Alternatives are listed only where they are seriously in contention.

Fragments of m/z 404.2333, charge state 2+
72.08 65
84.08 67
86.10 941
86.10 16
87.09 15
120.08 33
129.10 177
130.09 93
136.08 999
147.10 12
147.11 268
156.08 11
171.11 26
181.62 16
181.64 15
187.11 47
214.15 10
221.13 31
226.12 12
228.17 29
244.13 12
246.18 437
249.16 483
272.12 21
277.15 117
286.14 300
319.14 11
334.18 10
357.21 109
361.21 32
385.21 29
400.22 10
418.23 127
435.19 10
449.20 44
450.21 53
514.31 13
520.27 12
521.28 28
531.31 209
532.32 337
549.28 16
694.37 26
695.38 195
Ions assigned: 147.11 [y1 +K] | 246.18 [y2 +V] | 361.21 [y3 +D] | 418.23 [y4 +G] | 531.31 [y5 +L] | 694.37 [y6 +Y] | 277.15 [b2 +LY] | 129.10 [y1-H2O] | 130.09 [y1-NH3] | 228.17 [y2-H2O] | 400.22 [y4-H2O] | 249.16 [a2] | 171.11 [int. LG] | 272.12 [int. GDV] | 286.14 [int. LGD] | 385.21 [int. LGDV] | 449.20 [int. YLGD] | 72.08 [Imm-V] | 84.08 [Imm-K-NH3] | 86.10 [Imm-L/I] | 136.08 [Imm-Y]
Peptide matches:
#1 LYLGDVK: 99%
PTMs: none
Elemental formula: C38H62N8O11
Precursor error: -2.2 ppm
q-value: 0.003
Precursor neutral mass: 806.452 Da
Stretches of unproven order: none

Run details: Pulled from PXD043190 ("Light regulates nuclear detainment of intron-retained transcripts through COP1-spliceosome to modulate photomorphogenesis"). The sample originates from Arabidopsis thaliana. Recorded for this sample: genotype: DCS2 overexpression (YFP tag); treatment: immunoprecipitation bait DCS2 (YFP tag). Cleaved with trypsin. Acquisition: HCD on Orbitrap Fusion.